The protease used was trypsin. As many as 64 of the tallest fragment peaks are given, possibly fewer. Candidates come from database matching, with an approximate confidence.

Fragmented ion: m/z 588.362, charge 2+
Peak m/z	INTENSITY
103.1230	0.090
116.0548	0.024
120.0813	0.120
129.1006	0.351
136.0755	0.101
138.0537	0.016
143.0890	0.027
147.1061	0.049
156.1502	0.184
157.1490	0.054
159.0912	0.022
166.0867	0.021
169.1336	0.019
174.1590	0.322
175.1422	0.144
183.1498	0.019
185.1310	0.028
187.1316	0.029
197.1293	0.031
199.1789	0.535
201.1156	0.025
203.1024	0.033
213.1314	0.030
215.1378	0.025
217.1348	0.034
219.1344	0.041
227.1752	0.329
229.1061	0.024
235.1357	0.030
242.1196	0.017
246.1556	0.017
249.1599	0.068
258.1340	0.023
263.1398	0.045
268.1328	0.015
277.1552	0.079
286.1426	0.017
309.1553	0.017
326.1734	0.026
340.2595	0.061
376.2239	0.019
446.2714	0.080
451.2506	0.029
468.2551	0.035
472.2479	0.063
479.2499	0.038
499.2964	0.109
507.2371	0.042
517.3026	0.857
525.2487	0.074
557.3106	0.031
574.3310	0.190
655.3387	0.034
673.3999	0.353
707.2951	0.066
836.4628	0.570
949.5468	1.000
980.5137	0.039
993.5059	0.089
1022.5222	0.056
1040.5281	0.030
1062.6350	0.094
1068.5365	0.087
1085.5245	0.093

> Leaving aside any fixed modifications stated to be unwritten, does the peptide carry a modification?
Modifications to report: none.

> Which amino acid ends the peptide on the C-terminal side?
Arginine (R).

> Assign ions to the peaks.
- y2 +AR, 246.1556
- y4 +SI, 446.2714
- y5 +Q, 574.3310
- y6 +V, 673.3999
- y7 +Y, 836.4628
- y8 +L, 949.5468
- y9 +I, 1062.6350
- b2 +II, 227.1752
- b3 +L, 340.2595
- a2, 199.1789
- int LY-CO, 249.1599
- int YV, 263.1398
- int LY, 277.1552
- int LYV, 376.2239
- imm(Y), 136.0755

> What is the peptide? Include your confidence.
- IILYVQSIAR: 99%

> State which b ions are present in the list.
b2 and b3.

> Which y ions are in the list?
y2, y4, y5, y6, y7, y8 and y9.

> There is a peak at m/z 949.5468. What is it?
What appears at m/z 949.5468 is y8, namely the last 8 residues (LYVQSIAR), charge 1+.